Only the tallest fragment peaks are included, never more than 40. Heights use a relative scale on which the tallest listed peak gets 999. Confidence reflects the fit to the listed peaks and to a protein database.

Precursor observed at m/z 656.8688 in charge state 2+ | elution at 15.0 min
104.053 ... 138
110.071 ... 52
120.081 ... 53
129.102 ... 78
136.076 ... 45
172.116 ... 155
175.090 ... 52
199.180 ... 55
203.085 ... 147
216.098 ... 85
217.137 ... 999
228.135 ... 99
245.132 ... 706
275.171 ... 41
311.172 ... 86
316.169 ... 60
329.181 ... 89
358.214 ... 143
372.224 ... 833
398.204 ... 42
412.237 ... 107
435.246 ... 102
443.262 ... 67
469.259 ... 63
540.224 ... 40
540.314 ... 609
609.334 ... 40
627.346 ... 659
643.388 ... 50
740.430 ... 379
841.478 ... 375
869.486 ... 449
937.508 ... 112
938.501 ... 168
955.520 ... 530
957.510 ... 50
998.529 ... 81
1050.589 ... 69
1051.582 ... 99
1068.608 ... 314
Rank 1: MLLNTLSPAPGAK [0.99]
Modifications: none; Elemental formula: C58H101N15O17S; Intensity explained: 83%; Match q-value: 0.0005; Precursor neutral mass: 1311.723 Da; Residues the ladder does not order: M1-L2, G11-K13
Marked peaks:
104.053: M immonium
129.102: y1-H2O+
216.098: internal-NT
217.137: a2+
228.135: internal-LN
245.132: b2+
275.171: y3+
311.172: internal-LNT-H2O
329.181: internal-LNT
358.214: b3+
372.224: y4+
412.237: y9-H2O++
443.262: y5+
469.259: y10-H2O++
540.314: y6+
609.334: y7-H2O+
627.346: y7+
740.430: y8+
841.478: y9+
937.508: y10-H2O+
938.501: y10-NH3+
955.520: y10+
1050.589: y11-H2O+
1051.582: y11-NH3+
1068.608: y11+

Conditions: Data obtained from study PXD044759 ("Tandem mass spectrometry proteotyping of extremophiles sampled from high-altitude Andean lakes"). Experimental condition: organism: unclassified Chromatiaceae bacterium; strain: isolate SS13; material: cells. Proteolysis: trypsin. The instrument was Q Exactive HF.